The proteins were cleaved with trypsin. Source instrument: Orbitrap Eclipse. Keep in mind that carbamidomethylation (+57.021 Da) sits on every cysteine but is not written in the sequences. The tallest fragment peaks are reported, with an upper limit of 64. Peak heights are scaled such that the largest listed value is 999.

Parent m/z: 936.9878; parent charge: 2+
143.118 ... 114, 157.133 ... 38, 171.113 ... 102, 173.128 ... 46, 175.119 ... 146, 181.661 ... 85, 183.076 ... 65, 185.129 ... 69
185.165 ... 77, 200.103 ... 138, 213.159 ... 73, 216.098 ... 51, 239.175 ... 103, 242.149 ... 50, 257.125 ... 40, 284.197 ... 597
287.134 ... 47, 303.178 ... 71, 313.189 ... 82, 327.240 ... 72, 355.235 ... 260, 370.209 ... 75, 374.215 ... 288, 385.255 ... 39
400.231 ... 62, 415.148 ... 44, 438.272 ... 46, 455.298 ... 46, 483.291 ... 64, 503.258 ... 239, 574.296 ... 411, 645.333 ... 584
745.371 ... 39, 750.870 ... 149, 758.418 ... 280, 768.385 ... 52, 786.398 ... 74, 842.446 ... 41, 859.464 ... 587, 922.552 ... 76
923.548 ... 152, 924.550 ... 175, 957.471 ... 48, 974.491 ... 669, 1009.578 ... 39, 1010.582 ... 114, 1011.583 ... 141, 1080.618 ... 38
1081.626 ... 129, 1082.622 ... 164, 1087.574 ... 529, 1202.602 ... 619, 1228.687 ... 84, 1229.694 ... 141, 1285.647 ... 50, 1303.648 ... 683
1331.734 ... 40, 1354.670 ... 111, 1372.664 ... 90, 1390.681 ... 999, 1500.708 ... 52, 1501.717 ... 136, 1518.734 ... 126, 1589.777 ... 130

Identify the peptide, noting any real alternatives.
GLIAQSTDLDTLAAEAQR
How sure: 0.99

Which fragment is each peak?
a(2) 143.118
int IA-28 157.133
b(2) 171.113
y(1) 175.119
int IA 185.129
int AQ 200.103
int QS 216.098
b(3) 284.197
int AQS 287.134
y(2) 303.178
int IAQ 313.189
a(4) 327.240
b(4) 355.235
y(3) 374.215
a(5) 455.298
b(5) 483.291
y(4) 503.258
y(5) 574.296
y(6) 645.333
y(14)-18^2 750.870
y(7) 758.418
b(8)-18 768.385
b(8) 786.398
y(8) 859.464
y(9)-17 957.471
y(9) 974.491
y(10) 1087.574
y(11) 1202.602
y(12)-18 1285.647
y(12) 1303.648
y(13)-18 1372.664
y(13) 1390.681
y(14)-17 1501.717
y(14) 1518.734
y(15) 1589.777

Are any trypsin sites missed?
No missed sites.

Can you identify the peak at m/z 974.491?
m/z 974.491 is identified as y(9), representing the last 9 residues (DTLAAEAQR), charge 1+.

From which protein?
Tyrosine--tRNA ligase (tyrS, P9WFT1), residues 13 to 30.